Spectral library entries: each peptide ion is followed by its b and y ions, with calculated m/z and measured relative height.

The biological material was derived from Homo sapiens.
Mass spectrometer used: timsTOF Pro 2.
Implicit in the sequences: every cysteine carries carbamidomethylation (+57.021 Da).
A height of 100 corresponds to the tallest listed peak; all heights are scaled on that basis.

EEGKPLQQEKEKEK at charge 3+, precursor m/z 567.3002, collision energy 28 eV
(259.092, 10.31)(b2+)  (404.250, 29.76)(y3+)  (444.209, 18.65)(b4+)  (523.777, 17.86)(y8++)  (533.293, 37.30)(y4+)
(628.846, 100.00)(y10++)  (654.346, 11.51)(b6+)  (661.388, 26.59)(y5+)  (712.873, 17.86)(b12++)  (721.404, 23.01)(y12++)
(777.394, 32.93)(b13++)  (782.404, 19.04)(b7+)  (785.925, 21.42)(y13++)  (790.430, 22.22)(y6+)  (918.489, 28.56)(y7+)
(1159.632, 29.76)(y9+)

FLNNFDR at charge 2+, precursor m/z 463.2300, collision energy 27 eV
(261.160, 15.34)(b2+)  (290.146, 13.56)(y2+)  (375.203, 10.73)(b3+)  (437.214, 5.81)(y3+)  (489.246, 9.69)(b4+)
(551.257, 17.59)(y4+)  (636.314, 7.15)(b5+)  (665.300, 100.00)(y5+)  (751.341, 4.47)(b6+)  (778.384, 22.20)(y6+)

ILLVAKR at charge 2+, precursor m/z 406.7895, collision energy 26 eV
(227.175, 12.71)(b2+)  (340.259, 6.29)(b3+)  (374.251, 13.71)(y3+)  (473.319, 68.95)(y4+)  (586.404, 100.00)(y5+)
(699.488, 24.52)(y6+)

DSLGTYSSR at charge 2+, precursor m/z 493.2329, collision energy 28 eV
(316.150, 9.65)(b3+)  (349.183, 15.41)(y3+)  (373.172, 10.27)(b4+)  (512.246, 20.74)(y4+)  (613.294, 24.02)(y5+)
(637.283, 10.68)(b6+)  (670.315, 100.00)(y6+)  (724.315, 5.13)(b7+)  (783.400, 10.27)(y7+)  (870.432, 15.41)(y8+)

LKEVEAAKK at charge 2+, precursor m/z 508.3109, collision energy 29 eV
(275.208, 100.00)(y2+)  (546.325, 23.54)(y5+)  (599.340, 16.81)(b5+)  (645.393, 22.69)(y6+)  (774.436, 82.37)(y7+)
(869.509, 25.22)(b8+)  (902.531, 48.73)(y8+)

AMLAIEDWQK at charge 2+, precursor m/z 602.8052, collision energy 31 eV
(316.169, 22.22)(b3+)  (387.206, 18.10)(b4+)  (461.251, 23.05)(y3+)  (500.290, 40.75)(b5+)  (576.278, 34.16)(y4+)
(705.320, 38.67)(y5+)  (818.404, 74.90)(y6+)  (889.441, 100.00)(y7+)  (1002.525, 38.67)(y8+)  (1133.566, 11.11)(y9+)

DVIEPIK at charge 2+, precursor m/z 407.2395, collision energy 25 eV
(215.103, 20.59)(b2+)  (260.197, 28.47)(y2+)  (328.187, 17.35)(b3+)  (357.250, 68.55)(y3+)  (457.229, 17.61)(b4+)
(486.292, 16.26)(y4+)  (554.282, 15.44)(b5+)  (599.376, 100.00)(y5+)

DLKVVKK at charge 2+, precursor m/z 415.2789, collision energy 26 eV
(229.118, 30.49)(b2+)  (275.208, 24.66)(y2+)  (357.213, 24.22)(b3+)  (374.276, 21.08)(y3+)  (456.282, 32.74)(b4+)
(473.345, 60.11)(y4+)  (555.350, 58.74)(b5+)  (601.440, 100.00)(y5+)  (683.445, 30.93)(b6+)  (714.524, 5.38)(y6+)